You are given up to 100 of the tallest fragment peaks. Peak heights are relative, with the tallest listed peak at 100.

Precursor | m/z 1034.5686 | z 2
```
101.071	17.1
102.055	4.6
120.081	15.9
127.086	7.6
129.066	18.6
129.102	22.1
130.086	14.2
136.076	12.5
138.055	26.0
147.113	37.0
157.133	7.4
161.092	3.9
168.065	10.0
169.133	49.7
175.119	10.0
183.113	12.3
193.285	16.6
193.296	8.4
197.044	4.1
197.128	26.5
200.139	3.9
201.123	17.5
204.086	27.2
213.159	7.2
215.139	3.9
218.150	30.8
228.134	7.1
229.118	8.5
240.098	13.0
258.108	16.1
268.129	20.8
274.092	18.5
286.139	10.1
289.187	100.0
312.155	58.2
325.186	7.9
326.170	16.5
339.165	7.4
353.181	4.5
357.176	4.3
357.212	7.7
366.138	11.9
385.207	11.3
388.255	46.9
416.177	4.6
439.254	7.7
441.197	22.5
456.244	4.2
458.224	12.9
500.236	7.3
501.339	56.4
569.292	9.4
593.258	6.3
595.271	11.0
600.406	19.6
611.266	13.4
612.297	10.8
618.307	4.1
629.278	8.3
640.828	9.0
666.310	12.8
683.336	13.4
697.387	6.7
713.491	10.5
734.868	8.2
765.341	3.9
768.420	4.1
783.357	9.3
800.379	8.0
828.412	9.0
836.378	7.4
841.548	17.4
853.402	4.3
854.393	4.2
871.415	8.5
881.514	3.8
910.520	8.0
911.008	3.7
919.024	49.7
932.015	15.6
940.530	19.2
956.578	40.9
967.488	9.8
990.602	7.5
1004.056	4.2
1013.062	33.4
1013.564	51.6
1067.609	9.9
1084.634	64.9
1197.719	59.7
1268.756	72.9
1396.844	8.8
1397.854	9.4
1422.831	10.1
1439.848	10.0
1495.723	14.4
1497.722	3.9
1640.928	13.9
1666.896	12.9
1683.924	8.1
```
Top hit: TSPVDEK(+43.01)ALQDQLVLVAAK [near certain]
Precursor mass error: +0.7 ppm; Explained intensity: 63%; Bond coverage: 17 of 18; Protein: Angiotensinogen (AGT, P01019); Taxon: Homo sapiens; Observed mass: 2067.123 Da
Peak annotations: immonium Q at 101.071 | immonium E at 102.055 | y1-H2O+ at 129.102 | y1-NH3+ at 130.086 | y1+ at 147.113 | a2+ at 161.092 | int(PV-CO) at 169.133 | int(PV) at 197.128 | y2-H2O+ at 200.139 | y2-NH3+ at 201.123 | int(LV) at 213.159 | y2+ at 218.150 | b3-H2O+ at 268.129 | b3+ at 286.139 | y3+ at 289.187 | int(PVD) at 312.155 | int(LQD) at 357.176 | a4+ at 357.212 | b4+ at 385.207 | y4+ at 388.255 | int(DEK(+43.01)) at 416.177 | int(PVDE) at 441.197 | int(DQLV) at 456.244 | b5+ at 500.236 | y5+ at 501.339 | y6+ at 600.406 | b6-H2O+ at 611.266 | int(PVDEK(+43.01)) at 612.297 | b6+ at 629.278 | int(PVDEK(+43.01)A) at 683.336 | y7+ at 713.491 | b13++ at 734.868 | b7-NH3+ at 783.357 | b7+ at 800.379 | y8+ at 841.548 | b8-H2O+ at 853.402 | b8-NH3+ at 854.393 | b8+ at 871.415 | y17-NH3++ at 932.015 | y17++ at 940.530 | y9+ at 956.578 | y10-NH3+ at 1067.609 | y10+ at 1084.634 | y11+ at 1197.719 | y12+ at 1268.756 | y13-NH3+ at 1422.831 | y13+ at 1439.848 | y15-NH3+ at 1666.896 | y15+ at 1683.924

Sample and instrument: Taxon: Homo sapiens. For digestion, trypsin was used. Fragmentation mode: HCD.